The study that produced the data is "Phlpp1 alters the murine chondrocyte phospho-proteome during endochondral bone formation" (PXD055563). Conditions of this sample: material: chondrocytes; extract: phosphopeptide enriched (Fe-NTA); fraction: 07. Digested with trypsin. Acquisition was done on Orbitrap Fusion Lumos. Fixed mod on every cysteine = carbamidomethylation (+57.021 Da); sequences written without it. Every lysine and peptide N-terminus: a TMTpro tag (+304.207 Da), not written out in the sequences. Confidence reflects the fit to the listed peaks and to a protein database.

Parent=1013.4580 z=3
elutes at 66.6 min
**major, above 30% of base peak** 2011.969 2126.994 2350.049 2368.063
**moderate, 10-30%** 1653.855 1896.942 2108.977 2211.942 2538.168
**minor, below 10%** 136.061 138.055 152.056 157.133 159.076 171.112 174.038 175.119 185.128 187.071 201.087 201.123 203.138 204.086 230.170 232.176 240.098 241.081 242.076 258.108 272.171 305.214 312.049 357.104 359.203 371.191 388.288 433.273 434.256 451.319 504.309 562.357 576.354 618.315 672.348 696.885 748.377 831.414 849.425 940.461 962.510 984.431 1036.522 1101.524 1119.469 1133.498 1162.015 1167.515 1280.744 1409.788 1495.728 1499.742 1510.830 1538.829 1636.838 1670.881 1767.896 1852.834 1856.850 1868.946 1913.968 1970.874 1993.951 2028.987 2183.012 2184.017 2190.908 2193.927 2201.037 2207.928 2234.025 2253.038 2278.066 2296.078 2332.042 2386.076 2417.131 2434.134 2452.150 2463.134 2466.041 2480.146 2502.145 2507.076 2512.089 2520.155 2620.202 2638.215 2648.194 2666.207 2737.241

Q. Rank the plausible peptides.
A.
  EKREEEEDNEDDGS[+79.9663]DLGEALA [0.99]

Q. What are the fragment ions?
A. 159.076 (internal-GE-CO), 171.112 (internal-LG), 185.128 (y2-H2O), 187.071 (internal-GE), 201.087 (internal-EA), 203.138 (y2), 240.098 (internal-GEA-H2O), 258.108 (internal-GEA), 305.214 (cleaved tag), 371.191 (internal-LGEA), 434.256 (b1), 576.354 (b4^2+), 696.885 (b6-NH3^2+), 940.461 (b10-NH3^2+), 1280.744 (b5), 1409.788 (b6), 1510.830 (a7), 1538.829 (b7), 1636.838 (b8-NH3), 1653.855 (b8), 1767.896 (b9), 1868.946 (a10), 1896.942 (b10), 1993.951 (b11-H2O), 2011.969 (b11), 2108.977 (b12-H2O), 2126.994 (b12), 2184.017 (b13), 2253.038 (b14-H3PO4), 2368.063 (b15-H3PO4), 2466.041 (b15), 2538.168 (b17-H3PO4)

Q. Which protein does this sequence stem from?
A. Chromatin accessibility complex protein 1 (Chrac1, Q9JKP8), residues 109 to 129.

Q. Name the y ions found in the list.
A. y2.

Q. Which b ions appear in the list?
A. b1, b4, b5, b6, b7, b8, b9, b10, b11, b12, b13 and b15.